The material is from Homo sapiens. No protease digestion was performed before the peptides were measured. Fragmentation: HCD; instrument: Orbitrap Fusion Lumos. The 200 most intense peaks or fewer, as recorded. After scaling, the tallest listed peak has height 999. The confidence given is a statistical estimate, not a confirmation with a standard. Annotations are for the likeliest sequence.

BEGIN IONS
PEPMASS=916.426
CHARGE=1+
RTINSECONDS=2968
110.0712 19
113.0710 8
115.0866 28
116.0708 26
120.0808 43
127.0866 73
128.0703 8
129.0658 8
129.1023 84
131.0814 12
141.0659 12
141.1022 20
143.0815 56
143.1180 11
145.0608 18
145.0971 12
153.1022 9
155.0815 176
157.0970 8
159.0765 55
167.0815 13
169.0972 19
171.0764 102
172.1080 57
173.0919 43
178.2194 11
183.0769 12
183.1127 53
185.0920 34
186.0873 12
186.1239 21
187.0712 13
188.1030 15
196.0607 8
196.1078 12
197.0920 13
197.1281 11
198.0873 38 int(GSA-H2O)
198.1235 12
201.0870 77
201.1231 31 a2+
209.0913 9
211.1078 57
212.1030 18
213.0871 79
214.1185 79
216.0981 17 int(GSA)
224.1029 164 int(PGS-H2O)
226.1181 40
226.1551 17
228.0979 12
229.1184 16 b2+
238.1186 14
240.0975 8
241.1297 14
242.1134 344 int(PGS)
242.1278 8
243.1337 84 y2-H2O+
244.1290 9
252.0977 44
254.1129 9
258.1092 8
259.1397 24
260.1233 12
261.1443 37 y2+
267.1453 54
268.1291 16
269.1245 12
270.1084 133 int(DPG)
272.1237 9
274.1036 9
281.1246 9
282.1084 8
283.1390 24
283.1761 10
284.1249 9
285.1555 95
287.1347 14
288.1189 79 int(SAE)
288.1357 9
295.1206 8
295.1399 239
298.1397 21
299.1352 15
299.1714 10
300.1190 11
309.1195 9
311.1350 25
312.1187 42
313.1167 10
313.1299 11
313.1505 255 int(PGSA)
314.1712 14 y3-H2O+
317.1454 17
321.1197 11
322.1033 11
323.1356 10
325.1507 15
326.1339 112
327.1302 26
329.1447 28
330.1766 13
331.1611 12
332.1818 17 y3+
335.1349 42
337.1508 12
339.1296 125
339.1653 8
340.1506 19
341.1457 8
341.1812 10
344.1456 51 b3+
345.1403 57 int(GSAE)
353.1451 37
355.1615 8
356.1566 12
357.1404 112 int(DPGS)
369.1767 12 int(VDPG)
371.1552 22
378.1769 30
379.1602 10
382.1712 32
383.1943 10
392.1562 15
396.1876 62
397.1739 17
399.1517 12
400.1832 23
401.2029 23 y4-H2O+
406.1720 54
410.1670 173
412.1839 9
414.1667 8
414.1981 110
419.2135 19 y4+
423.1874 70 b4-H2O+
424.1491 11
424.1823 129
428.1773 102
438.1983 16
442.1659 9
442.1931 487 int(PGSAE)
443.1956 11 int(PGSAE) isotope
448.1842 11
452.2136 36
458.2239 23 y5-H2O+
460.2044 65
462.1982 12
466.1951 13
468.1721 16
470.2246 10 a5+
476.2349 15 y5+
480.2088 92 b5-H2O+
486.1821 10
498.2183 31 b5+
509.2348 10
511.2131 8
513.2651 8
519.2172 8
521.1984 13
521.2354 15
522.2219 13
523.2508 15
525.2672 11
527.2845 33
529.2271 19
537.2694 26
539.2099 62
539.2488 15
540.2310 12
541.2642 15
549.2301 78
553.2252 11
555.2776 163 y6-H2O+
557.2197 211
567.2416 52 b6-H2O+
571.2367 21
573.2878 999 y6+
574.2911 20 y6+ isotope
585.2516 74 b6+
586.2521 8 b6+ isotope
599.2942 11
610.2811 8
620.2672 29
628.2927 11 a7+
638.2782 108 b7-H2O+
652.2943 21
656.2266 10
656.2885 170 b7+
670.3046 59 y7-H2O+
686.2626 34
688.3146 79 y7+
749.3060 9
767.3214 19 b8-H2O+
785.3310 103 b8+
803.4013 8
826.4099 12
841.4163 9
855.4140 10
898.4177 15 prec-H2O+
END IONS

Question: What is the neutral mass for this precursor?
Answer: In daltons, 915.419, from (m/z − 1.00728) × 1.

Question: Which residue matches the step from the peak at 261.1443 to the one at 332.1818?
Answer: The step is 71.0375; alanine (A) has residue mass 71.0371 and matches it.

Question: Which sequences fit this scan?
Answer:
* EVDPGSAEL 99%